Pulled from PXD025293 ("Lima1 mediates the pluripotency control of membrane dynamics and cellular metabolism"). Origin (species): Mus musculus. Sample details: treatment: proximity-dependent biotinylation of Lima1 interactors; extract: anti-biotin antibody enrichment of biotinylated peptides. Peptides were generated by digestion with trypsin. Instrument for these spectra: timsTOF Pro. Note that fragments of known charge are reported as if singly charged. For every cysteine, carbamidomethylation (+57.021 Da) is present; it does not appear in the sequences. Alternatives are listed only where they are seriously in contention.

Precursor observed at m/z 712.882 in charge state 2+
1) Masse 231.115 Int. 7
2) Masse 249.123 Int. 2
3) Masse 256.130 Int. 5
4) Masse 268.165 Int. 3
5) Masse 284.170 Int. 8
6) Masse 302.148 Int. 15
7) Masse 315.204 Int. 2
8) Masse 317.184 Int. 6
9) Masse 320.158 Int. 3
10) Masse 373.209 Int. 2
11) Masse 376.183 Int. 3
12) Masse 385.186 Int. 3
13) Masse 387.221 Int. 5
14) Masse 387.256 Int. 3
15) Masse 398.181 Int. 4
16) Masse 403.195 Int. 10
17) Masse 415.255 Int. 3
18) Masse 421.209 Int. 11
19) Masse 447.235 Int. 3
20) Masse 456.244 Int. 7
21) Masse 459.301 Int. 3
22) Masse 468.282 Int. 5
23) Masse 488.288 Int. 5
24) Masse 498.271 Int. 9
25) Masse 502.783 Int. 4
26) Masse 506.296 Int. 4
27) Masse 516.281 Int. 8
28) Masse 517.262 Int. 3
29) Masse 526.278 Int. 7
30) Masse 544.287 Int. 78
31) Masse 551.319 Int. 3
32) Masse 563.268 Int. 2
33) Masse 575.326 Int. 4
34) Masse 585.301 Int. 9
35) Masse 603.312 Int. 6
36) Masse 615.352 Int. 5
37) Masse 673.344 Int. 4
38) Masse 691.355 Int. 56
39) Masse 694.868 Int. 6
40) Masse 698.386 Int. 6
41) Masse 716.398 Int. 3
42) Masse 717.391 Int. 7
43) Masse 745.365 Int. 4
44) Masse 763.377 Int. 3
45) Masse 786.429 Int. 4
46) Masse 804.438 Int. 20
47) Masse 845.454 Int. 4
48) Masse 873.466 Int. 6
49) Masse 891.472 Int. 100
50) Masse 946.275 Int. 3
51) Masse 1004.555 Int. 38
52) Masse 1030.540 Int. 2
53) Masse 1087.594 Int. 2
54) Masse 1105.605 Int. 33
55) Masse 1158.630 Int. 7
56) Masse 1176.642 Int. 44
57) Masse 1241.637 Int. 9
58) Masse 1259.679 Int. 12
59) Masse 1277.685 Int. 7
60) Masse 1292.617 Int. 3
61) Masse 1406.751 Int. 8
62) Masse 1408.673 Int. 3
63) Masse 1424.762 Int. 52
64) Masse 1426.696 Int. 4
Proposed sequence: FTATLSLFPYHK
Estimated probability: 0.99
Molecular formula: C70H101N15O17
Share of listed intensity explained: 79%
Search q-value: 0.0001
Precursor neutral mass: 1423.749 Da
Termini: one end was not made by the enzyme
Annotated peaks: 284.17 y2 | 447.24 y3 | 544.29 y4 | 691.36 y5 | 804.44 y6 | 891.47 y7 | 1004.56 y8 | 502.78 y8²⁺ | 1105.61 y9 | 1176.64 y10 | 1277.69 y11 | 249.12 b2 | 320.16 b3 | 421.21 b4 | 526.28 y4-H2O | 873.47 y7-H2O | 1087.59 y9-H2O | 1158.63 y10-H2O | 1259.68 y11-H2O | 231.12 b2-H2O | 302.15 b3-H2O | 403.20 b4-H2O | 516.28 b5-H2O | 603.31 b6-H2O | 716.40 b7-H2O | 1424.76 precursor | 373.21 internal ATLS | 387.22 internal TATL | 398.18 internal PYH | 415.26 internal TLSL